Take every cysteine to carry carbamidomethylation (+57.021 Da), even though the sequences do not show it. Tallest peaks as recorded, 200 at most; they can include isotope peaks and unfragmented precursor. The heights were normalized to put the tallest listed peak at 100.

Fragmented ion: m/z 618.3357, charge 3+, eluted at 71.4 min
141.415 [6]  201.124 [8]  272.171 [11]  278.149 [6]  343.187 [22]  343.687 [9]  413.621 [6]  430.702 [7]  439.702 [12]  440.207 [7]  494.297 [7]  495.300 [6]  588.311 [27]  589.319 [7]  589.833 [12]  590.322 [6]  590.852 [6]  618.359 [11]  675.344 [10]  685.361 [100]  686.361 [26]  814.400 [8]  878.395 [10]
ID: VGINYQPPTVVPGGDLAR
Estimated confidence: 0.60
Observed mass: 1851.985 Da
Annotated peaks: internal TV at 201.124, y7++ at 343.187, y7++ isotope at 343.687, internal PPTVV at 494.297, y6 at 588.311, y6 isotope at 589.319, y12++ at 589.833, y6 2nd isotope at 590.322, b6 at 675.344, y7 at 685.361, y7 isotope at 686.361

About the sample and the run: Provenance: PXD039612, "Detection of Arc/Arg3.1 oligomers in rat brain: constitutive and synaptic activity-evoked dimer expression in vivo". The sample analysed here came from Rattus norvegicus. Peptides were produced with trypsin as the protease. Spectra from Orbitrap Exploris 480, fragmentation method HCD.